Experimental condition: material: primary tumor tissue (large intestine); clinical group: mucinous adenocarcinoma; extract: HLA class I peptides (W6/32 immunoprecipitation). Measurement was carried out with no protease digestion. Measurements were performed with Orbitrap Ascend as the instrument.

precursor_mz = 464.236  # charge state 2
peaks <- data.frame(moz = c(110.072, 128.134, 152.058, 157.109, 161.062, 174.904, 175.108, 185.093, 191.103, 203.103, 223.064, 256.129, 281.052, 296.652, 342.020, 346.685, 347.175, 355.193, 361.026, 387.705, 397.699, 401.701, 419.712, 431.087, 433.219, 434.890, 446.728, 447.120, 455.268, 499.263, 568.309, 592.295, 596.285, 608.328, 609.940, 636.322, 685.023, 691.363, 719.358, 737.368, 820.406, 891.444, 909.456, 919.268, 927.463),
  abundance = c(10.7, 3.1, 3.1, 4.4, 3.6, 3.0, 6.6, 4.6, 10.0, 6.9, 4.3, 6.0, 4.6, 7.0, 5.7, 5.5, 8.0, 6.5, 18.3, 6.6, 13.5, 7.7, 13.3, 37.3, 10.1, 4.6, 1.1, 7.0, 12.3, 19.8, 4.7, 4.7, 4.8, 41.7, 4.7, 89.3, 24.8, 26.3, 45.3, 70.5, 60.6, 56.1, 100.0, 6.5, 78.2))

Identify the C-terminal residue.
Alanine (A).

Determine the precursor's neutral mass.
By the relation M = (m/z − 1.00728) × 2, M is 926.457 Da.

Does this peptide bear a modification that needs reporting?
Nope.

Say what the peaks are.
| m/z | ion |
|---|---|
| 191.103 | y_2 +TA |
| 499.263 | b_5 |
| 636.322 | b_6 +H |
| 737.368 | b_7 +T |
| 419.712 | b_8(2+) +T |
| 719.358 | b_7-18 |
| 820.406 | b_8-18 |
| 608.328 | a_6 |
| 927.463 | precursor |
| 110.072 | immonium H |

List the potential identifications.
RPGSTHTTA
Estimated probability: 98%

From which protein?
Mucin-12 (MUC12, Q9UKN1), residues 670 to 678.

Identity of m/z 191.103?
It is y_2 at m/z 191.103: the last 2 residues (TA), charge 1+.